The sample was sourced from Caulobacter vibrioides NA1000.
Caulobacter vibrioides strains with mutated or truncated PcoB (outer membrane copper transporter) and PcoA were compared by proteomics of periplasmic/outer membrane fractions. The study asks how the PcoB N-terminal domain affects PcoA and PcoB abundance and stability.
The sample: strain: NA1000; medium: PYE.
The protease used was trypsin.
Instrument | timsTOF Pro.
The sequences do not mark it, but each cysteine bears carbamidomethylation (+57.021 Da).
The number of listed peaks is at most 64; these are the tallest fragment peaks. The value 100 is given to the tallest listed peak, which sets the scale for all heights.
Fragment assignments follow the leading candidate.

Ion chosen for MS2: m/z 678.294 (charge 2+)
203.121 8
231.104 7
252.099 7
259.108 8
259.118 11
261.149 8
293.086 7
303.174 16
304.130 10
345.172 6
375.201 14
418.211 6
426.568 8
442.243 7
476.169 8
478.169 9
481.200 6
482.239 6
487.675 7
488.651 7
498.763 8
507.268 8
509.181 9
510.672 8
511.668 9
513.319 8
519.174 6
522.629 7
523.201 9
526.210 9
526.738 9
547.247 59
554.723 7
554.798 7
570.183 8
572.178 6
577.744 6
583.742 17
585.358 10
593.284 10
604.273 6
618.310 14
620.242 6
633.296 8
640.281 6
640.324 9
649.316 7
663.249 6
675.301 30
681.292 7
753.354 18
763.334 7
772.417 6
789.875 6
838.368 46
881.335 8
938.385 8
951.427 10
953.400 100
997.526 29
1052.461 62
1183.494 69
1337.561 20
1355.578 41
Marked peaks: 303.174 = y2 +QR; 418.211 = y3 +D; 547.247 = y4 +E; 675.301 = y5 +Q; 838.368 = y6 +Y; 953.400 = y7 +D; 1052.461 = y8 +V; 526.738 = y8++; 1183.494 = y9 +M; 304.130 = b3 +TAM; 681.292 = b6 +VDY; 938.385 = b8 +QE; 583.742 = y9-NH3++
Best hit: TAMVDYQEDQR
Match confidence: very strong
Modified residues: none
Calculated monoisotopic mass: 1354.5823 Da
Share of listed intensity explained: 48%
Bonds covered: 8 of 10
Source protein: Isoleucine--tRNA ligase (ileS, Q9AAA5)
Position in protein: 669-679
Organism: Caulobacter vibrioides
Precursor neutral mass: 1354.573 Da
Stretches of unproven order: T1-A2, Q10-R11